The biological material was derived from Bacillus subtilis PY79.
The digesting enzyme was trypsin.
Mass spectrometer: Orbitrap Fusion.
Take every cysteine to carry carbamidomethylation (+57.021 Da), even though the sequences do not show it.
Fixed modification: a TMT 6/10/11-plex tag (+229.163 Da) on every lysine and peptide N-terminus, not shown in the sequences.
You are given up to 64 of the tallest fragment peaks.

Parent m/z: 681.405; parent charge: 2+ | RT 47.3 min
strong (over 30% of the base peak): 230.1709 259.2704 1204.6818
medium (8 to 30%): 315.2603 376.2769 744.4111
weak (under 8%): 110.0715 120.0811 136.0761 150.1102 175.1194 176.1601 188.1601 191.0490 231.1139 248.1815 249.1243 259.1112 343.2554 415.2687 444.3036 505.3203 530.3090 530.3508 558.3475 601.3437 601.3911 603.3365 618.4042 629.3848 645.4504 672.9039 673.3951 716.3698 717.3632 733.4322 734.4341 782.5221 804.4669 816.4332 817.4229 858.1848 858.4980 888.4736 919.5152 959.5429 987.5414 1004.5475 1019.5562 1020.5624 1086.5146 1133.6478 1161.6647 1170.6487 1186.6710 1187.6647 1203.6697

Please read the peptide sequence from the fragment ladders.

Precursor m/z 681.405 at 2+ works out to 1360.795 Da neutral mass.

From a start of water plus a proton (19.018), the y ions read from the C-terminal end:
y1 376.2769: +357.2591 = K(+229.16)
y2 505.3203: +129.0434 = E
y3 618.4042: +113.0839 = L/I
y4 733.4322: +115.0280 = D
y5 804.4669: +71.0347 = A
y7 1019.5562: +215.0893 = possibly N + T, or Q + S
Beyond the last y ion, up to the whole peptide (MH+): 342.25 = L/I with the terminal +229.16

b series | from N-terminus | start H+ (1.007):
b1 343.2554: +342.2481 = L/I with the terminal +229.16
b2 444.3036: +101.0482 = T
b3 558.3475: +114.0439 = N
b4 629.3848: +71.0373 = A
b5 744.4111: +115.0263 = D
Subtract the last b ion from the whole peptide (MH+, less water): 599.38 = a gap (residues unknown)

The match is the peptide LTNADLEK. Its calculated mass is 1360.797 Da. The masses do not tell L from I, so that choice is not read from the ladders.

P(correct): 99%
Fragment ions:
230.1709 → intact tag
376.2769 → y1
744.4111 → b5
315.2603 → a1
618.4042 → y3
343.2554 → b1
505.3203 → y2
558.3475 → b3
444.3036 → b2
629.3848 → b4
804.4669 → y5
1019.5562 → y7
733.4322 → y4
601.3911 → a4
530.3508 → a3